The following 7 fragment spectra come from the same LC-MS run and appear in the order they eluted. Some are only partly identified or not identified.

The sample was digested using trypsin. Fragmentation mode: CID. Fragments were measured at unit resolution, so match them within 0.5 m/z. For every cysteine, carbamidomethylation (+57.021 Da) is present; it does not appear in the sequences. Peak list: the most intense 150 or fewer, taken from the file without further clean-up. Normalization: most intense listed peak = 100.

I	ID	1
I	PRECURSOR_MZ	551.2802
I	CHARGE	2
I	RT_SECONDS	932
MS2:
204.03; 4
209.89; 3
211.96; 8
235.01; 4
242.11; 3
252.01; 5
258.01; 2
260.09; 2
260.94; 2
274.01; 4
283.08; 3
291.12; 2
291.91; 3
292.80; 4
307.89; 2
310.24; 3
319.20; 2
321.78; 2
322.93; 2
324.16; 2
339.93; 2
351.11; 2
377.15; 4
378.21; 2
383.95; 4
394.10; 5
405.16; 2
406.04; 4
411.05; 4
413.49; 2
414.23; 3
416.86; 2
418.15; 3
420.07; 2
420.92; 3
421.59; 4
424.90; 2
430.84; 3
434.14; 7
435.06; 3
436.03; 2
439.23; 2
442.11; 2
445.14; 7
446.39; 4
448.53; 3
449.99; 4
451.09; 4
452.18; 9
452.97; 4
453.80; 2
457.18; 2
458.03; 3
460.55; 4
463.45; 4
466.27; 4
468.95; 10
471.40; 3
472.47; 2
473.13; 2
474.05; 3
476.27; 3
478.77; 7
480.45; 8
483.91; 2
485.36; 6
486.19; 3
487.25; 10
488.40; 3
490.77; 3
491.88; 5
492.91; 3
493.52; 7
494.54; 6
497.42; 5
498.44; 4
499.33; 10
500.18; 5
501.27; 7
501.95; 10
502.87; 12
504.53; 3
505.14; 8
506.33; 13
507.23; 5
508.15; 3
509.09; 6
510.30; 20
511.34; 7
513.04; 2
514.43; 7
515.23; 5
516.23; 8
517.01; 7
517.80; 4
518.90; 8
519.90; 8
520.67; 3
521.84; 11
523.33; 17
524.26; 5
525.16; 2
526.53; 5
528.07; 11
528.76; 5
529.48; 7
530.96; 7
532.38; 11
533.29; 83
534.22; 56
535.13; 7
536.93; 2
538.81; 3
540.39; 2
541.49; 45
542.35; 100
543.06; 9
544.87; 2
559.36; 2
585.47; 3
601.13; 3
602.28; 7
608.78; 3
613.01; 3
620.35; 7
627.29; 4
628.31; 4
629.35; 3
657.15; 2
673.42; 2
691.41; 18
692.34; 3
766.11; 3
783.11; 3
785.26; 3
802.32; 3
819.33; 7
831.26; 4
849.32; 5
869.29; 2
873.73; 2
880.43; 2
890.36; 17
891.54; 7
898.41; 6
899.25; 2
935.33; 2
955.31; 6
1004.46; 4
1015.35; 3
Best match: PNAQATTVDGK
Probability: 0.99
Modifications: none; Theoretical neutral mass: 1100.5462 Da; Cleavages seen: 8 of 10; Precursor neutral mass: 1100.546 Da
Fragment assignments:
mz,ion
204.03,y2
319.20,y3
418.15,y4
691.41,y7
819.33,y8
890.36,y9
1004.46,y10
502.87,y10^2
211.96,b2
283.08,b3
411.05,b4
898.41,b9
955.31,b10
394.10,b4-NH3
542.35,prec-H2O^2
543.06,prec-NH3^2
692.34,y7 M+1
891.54,y9 M+1
899.25,b9 M+1

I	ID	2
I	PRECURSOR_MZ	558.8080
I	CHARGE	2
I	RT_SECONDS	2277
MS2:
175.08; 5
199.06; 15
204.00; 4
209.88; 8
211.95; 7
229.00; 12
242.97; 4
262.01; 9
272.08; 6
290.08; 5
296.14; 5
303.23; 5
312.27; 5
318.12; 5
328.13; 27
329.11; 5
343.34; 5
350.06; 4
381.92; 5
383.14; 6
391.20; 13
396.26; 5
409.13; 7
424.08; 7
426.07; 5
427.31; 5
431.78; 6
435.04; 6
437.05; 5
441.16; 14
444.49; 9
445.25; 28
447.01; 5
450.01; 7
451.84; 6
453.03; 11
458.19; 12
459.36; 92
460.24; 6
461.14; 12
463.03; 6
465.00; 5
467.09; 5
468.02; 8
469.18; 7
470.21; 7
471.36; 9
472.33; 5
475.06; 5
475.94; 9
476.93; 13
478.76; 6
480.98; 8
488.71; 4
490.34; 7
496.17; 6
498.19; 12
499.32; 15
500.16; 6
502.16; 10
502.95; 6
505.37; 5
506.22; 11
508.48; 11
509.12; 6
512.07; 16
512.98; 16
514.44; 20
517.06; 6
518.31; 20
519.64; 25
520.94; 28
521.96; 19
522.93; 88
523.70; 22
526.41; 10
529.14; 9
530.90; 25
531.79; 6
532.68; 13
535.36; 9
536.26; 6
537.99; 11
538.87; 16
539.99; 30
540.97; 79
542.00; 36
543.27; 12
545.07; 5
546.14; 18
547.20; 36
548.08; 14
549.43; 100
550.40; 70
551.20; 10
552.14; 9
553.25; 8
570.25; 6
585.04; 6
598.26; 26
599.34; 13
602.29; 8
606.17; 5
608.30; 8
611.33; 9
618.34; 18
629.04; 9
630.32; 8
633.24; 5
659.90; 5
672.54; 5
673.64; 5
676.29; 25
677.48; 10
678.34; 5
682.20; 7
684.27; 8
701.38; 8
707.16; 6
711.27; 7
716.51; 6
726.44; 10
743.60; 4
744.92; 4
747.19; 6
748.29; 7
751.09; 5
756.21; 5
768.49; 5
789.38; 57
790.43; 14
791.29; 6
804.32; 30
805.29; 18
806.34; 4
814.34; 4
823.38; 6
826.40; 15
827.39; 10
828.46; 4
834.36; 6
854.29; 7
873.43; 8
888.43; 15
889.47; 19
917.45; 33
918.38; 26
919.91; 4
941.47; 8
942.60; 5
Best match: VVIGESDLQR as its M+1 isotope
Probability: 0.99
Modifications: none; Theoretical neutral mass: 1114.5982 Da; Cleavages seen: 5 of 9; Precursor neutral mass: 1115.601 Da (M+1 peak)
Fragment assignments:
mz,ion
175.08,y1
303.23,y2
618.34,y5
804.32,y7
917.45,y8
459.36,y8^2
199.06,b2
312.27,b3
498.19,b5
941.47,b9
549.43,prec-H2O^2
805.29,y7 M+1
942.60,b9 M+1

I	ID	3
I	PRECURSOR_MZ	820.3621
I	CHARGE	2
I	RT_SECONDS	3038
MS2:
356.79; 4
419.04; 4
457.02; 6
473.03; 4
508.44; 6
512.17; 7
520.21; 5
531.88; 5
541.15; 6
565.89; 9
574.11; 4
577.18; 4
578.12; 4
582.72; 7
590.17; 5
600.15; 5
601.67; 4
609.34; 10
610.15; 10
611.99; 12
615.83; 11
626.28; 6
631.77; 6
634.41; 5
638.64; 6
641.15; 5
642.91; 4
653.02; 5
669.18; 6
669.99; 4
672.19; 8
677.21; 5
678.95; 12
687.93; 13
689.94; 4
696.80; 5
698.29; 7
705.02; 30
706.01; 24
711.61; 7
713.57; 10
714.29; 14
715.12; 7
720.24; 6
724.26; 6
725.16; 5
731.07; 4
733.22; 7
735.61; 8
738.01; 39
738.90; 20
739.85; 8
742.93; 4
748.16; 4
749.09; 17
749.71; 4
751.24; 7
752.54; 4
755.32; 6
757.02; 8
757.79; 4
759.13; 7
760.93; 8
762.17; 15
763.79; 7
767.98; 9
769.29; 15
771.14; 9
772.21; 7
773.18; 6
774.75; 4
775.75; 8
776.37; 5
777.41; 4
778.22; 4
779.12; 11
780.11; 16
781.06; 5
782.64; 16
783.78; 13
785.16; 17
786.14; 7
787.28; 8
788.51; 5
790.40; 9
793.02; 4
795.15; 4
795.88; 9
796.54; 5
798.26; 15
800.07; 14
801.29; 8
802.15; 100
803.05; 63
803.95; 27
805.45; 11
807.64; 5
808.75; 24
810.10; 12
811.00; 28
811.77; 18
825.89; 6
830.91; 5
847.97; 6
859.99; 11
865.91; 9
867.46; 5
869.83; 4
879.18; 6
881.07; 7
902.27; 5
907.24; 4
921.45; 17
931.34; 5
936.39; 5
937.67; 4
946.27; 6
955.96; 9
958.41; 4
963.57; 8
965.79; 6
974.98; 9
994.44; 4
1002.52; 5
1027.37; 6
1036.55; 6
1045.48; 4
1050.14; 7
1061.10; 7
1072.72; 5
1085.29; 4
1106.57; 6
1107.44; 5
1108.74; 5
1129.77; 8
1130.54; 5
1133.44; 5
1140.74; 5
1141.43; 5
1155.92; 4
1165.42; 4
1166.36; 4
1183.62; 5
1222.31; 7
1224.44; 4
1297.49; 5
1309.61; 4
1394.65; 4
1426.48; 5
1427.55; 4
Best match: LVGFDGDNDESLDDK as its M+1 isotope
Probability: 0.30
Other candidates: none of these (prob. 0.70)
Precursor neutral mass: 1638.710 Da (M+1 peak)
Fragment assignments:
mz,ion
577.18,y5
611.99,y11^2
1426.48,y13
1045.48,b10-NH3
811.00,prec-H2O^2
1427.55,y13 M+1

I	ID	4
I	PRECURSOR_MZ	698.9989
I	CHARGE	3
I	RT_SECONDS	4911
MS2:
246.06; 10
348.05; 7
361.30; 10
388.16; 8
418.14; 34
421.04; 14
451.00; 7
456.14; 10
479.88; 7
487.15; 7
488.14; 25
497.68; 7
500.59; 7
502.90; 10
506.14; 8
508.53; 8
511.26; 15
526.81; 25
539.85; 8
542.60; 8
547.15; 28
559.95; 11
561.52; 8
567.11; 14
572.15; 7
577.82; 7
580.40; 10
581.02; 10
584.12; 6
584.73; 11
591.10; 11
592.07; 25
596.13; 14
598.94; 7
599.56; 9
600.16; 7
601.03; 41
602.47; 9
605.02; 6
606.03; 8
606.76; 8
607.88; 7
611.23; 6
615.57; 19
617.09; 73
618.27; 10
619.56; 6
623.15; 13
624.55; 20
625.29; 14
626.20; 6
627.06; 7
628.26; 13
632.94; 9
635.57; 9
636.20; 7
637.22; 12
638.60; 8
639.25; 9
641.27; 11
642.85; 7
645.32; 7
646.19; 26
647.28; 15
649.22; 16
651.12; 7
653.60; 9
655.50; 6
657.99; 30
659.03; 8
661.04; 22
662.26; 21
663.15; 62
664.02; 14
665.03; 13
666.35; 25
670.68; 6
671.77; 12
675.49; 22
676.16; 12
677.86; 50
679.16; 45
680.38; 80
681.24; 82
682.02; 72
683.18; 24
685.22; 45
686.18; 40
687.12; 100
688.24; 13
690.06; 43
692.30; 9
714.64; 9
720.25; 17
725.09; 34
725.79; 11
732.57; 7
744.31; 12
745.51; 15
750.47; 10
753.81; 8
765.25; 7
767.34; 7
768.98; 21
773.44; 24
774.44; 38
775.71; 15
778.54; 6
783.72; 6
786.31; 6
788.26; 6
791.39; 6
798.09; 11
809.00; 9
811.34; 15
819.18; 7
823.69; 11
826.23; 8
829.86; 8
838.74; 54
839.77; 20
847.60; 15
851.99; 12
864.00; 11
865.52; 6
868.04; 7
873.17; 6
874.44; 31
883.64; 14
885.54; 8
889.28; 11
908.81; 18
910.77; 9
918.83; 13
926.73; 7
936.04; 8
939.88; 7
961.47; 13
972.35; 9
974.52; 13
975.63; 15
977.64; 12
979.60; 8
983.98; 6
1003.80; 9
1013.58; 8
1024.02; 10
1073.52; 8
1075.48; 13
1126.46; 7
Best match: ELCAQVSDAVFEVVEGDAR as its M+1 isotope
Probability: 0.90
Modifications: only the fixed ones; Theoretical neutral mass: 2092.9735 Da; Cleavages seen: 9 of 18; Precursor neutral mass: 2093.975 Da (M+1 peak)
Fragment assignments:
mz,ion
246.06,y2
361.30,y3
418.14,y4
547.15,y5
646.19,y6
745.51,y7
874.44,y8
511.26,y9^2
788.26,b7
1073.52,b10
675.49,b12^2
725.09,b13^2
774.44,b14^2
838.74,b15^2
456.14,b4-H2O

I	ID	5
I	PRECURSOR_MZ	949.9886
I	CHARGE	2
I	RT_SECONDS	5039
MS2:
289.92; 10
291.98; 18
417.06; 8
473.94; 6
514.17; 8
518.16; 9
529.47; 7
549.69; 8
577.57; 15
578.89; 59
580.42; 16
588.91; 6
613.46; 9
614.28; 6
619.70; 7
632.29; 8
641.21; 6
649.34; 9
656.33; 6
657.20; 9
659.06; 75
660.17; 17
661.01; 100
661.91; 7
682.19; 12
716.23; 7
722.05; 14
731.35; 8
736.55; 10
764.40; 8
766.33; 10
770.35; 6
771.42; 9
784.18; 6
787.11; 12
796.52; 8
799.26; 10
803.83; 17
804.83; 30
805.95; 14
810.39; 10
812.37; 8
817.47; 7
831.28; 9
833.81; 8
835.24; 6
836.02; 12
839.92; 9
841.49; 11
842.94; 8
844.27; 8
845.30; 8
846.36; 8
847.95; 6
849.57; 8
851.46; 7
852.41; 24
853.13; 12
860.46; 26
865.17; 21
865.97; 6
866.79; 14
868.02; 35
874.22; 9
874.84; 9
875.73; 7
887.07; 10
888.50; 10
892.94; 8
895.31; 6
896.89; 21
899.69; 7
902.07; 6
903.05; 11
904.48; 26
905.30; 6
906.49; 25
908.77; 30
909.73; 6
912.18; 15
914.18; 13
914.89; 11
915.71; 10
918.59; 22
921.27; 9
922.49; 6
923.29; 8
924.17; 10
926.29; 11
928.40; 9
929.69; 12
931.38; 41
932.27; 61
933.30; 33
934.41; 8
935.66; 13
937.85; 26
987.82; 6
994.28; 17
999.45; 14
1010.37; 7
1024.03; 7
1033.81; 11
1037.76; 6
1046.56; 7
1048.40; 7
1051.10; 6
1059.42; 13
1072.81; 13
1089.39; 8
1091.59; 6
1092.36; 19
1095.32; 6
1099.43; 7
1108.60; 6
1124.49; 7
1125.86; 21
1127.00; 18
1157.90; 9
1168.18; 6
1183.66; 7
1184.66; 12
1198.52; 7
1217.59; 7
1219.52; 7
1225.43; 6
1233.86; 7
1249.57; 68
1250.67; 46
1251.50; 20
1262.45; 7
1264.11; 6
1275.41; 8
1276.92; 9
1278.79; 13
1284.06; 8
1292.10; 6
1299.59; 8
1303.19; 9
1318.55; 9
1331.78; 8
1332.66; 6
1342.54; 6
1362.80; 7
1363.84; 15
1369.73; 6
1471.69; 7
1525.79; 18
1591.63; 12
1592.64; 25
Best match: SVSVYLPGTELWYDLR as its M+1 isotope
Probability: 0.45
Other candidates: none of these (prob. 0.55)
Precursor neutral mass: 1897.963 Da (M+1 peak)
Fragment assignments:
mz,ion
1249.57,y10
1362.80,y11
1525.79,y12
649.34,b6
904.48,b9
518.16,b5-H2O
905.30,b9 M+1
1250.67,y10 M+1

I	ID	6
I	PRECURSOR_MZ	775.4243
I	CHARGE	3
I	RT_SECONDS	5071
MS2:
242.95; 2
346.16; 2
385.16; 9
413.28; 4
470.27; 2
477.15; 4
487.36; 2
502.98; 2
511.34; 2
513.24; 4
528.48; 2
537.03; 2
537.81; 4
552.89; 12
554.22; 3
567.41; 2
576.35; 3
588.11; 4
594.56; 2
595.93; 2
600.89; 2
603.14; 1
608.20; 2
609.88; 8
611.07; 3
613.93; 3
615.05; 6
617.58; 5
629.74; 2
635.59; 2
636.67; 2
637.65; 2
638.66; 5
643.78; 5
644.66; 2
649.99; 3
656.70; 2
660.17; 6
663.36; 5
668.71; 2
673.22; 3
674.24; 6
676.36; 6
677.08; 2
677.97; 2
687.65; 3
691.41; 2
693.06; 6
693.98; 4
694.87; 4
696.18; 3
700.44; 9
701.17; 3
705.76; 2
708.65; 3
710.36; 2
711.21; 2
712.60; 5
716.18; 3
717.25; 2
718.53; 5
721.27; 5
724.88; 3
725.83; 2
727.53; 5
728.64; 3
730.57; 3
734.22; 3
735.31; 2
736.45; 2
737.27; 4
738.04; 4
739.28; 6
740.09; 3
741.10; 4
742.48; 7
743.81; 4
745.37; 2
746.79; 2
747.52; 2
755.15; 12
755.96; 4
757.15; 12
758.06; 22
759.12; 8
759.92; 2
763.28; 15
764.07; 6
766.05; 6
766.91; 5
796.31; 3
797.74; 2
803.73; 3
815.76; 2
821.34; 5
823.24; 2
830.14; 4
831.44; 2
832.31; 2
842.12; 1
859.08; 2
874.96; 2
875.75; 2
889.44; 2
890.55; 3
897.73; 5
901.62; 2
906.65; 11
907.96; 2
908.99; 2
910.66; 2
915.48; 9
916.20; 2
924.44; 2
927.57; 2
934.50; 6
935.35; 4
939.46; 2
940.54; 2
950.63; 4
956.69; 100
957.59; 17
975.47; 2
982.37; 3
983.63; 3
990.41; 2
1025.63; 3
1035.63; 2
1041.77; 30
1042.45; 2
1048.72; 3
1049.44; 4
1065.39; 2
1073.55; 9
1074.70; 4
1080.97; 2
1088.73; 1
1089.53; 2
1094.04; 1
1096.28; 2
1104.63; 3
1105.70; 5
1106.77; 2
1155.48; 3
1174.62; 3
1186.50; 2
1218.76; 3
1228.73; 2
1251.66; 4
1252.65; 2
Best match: GIGN[+0.9840]GLPLGAVVTTPEIASVMAQK
Probability: 0.90
Modifications: deamidation on N4; Theoretical neutral mass: 2323.2457 Da; Cleavages seen: 7 of 23; Precursor neutral mass: 2323.251 Da
Fragment assignments:
mz,ion
346.16,y3
576.35,y5
663.36,y6
1073.55,y10
1174.62,y11
906.65,y18^2
513.24,b6
950.63,b11
1251.66,b14
763.28,b9-NH3
915.48,b20-H2O^2
1074.70,y10 M+1
1252.65,b14 M+1

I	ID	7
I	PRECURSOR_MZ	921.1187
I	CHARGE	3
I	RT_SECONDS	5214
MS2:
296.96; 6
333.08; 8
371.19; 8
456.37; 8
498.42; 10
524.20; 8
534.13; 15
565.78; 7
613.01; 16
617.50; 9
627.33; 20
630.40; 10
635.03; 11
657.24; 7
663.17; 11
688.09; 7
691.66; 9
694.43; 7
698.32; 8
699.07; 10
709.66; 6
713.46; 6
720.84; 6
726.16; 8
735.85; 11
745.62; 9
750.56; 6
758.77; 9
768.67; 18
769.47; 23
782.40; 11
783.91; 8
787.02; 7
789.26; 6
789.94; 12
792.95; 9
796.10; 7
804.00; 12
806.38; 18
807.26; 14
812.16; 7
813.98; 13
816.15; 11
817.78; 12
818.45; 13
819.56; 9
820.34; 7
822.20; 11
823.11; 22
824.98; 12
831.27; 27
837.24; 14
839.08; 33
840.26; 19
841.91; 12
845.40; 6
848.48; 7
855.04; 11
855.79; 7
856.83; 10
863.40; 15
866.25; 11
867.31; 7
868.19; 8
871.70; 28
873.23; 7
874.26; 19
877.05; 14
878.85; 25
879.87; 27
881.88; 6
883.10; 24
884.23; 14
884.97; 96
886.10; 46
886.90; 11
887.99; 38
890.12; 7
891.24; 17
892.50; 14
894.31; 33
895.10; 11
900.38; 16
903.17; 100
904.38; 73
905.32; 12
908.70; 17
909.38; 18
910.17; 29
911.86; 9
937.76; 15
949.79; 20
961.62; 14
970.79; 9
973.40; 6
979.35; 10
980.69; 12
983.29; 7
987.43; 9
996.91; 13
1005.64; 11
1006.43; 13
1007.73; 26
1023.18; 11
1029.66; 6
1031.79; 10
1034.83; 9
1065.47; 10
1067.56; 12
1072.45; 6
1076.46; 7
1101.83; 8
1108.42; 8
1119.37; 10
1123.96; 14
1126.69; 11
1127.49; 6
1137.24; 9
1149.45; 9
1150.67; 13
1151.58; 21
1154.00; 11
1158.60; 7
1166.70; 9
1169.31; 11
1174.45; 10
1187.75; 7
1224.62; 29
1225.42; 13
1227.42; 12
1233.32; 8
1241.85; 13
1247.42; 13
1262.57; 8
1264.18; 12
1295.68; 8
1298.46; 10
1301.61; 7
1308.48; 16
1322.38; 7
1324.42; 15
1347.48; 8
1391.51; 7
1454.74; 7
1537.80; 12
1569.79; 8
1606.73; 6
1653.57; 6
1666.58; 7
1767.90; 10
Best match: FTLSSTMGPGFPVTIPSLSAAADDYSK as its M+1 isotope
Probability: 0.90
Modifications: none; Theoretical neutral mass: 2759.3364 Da; Cleavages seen: 6 of 26; Precursor neutral mass: 2760.334 Da (M+1 peak)
Fragment assignments:
mz,ion
627.33,y5
698.32,y6
1224.62,y12
1537.80,y15
1126.69,b11
1067.56,b22^2
1264.18,b25^2
750.56,b7-H2O
769.47,y7 or y15^2
817.78,b16^2 or y16^2
996.91,b20^2 or y20^2